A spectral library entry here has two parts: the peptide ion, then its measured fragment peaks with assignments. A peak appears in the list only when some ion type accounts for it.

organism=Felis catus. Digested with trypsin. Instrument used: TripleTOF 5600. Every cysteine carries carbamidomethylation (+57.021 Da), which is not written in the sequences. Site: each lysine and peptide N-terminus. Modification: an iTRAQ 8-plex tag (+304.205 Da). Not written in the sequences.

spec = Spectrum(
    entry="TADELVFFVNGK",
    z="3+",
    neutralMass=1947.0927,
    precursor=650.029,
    data=[(305.208, 21, "whole tag"), (451.318, 49, "y1"), (477.289, 13, "b2"), (508.335, 64, "y2"), (574.315, 13, "b3-H2O"), (592.320, 42, "b3"), (605.348, 12, "y3-NH3"), (721.356, 75, "b4"), (834.446, 100, "b5"), (933.526, 35, "b6"), (1080.595, 18, "b7")]
)
Reliability: 90%